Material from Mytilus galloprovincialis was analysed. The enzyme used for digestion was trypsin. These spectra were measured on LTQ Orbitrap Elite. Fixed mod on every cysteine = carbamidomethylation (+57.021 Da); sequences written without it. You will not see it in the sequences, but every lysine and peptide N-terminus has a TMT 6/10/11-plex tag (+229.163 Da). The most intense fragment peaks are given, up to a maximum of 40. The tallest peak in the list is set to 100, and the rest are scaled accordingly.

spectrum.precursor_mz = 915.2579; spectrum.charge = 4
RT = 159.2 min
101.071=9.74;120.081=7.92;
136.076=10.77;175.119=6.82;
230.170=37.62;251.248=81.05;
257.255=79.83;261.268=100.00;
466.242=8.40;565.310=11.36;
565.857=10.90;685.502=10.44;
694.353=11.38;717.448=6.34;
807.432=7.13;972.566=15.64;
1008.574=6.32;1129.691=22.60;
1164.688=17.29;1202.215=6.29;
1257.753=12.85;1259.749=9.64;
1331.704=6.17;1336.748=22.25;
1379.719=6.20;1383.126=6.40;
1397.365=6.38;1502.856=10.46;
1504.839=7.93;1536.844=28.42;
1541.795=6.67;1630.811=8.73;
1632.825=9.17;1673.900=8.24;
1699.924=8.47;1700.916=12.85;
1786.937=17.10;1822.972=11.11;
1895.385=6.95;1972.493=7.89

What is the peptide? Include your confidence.
IKNVTDQSTGQQLSYSLGDKLEVFGSR (prob. 0.99)

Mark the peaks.
101.07: Q immonium, 120.08: F immonium, 136.08: Y immonium, 175.12: y1, 230.17: intact tag, 466.24: y4, 565.31: y5, 694.35: y6, 807.43: y7, 1129.69: b6, 1164.69: y8, 1257.75: b7, 1336.75: y10, 1502.86: b10, 1536.84: y12, 1699.92: y13, 1700.92: y13 iso1, 1786.94: y14

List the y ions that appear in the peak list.
y1, y4, y5, y6, y7, y8, y10, y12, y13 and y14.

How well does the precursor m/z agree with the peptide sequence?
The calculated m/z equals 915.2568; accordingly, the error equals +1.2 ppm.

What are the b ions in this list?
b6, b7 and b10.